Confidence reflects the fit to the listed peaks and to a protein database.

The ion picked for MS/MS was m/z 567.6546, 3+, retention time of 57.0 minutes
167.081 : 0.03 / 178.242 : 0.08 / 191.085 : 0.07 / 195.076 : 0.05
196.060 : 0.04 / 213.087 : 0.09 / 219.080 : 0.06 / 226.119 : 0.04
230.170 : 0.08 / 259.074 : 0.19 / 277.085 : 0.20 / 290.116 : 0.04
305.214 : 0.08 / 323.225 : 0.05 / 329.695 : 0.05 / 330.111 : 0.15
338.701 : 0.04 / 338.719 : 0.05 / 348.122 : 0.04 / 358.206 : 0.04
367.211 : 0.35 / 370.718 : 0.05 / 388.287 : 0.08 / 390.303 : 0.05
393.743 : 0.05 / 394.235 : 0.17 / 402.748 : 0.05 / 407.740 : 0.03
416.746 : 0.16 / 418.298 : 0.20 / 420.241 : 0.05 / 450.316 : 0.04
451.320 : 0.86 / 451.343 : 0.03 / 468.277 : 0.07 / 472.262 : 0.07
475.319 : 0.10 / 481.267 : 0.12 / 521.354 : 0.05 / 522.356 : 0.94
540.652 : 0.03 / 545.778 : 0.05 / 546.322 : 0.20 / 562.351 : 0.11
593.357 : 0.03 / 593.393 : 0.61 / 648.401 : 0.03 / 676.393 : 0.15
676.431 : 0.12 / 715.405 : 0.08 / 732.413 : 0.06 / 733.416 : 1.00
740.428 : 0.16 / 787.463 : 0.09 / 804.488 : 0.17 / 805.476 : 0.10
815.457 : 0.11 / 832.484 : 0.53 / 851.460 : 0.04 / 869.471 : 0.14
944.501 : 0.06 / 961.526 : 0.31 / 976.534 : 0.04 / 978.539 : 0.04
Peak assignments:
internal M[+15.9949]A-CO	191.085
internal M[+15.9949]A	219.080
internal EM[+15.9949]-H2O	259.074
internal EM[+15.9949]	277.085
internal M[+15.9949]AA	290.116
cleaved tag	305.214
internal EM[+15.9949]A-H2O	330.111
y4-CH4SO²⁺	338.719
internal EM[+15.9949]A	348.122
y4²⁺	370.718
a1	390.303
b1	418.298
y1	451.320
b2	475.319
y2	522.356
prec-CH4SO³⁺	546.322
b3	562.351
y3	593.393
a4	648.401
b4	676.393
y4-CH4SO	676.431
b5-H2O	715.405
b5	733.416
y4	740.428
a6	804.488
y5-CH4SO	805.476
b6-NH3	815.457
b6	832.484
y5-H2O	851.460
y5	869.471
b7-NH3	944.501
b7	961.526
Proposed peptide: [+304.2071]-IGSNGVEM[+15.9949]AAK[+304.2071], near certain, 99%
PTMs: a TMTpro tag on the N-terminus, oxidation on M8 and a TMTpro tag on K11
Precursor mass error: -0.3 ppm
Bond coverage: 10 of 10
Protein's organism: Homo sapiens
Order not fixed by the main ion series: none

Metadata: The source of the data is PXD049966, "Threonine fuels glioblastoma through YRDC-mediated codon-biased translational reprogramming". The biological source of the sample is Homo sapiens. Experimental condition: strain: GSC456; material: glioblastoma stem cells; health: glioblastoma; fraction: 04. Digestion of the proteins employed trypsin. Instrument used: Orbitrap Fusion Lumos. Fragmentation used: HCD.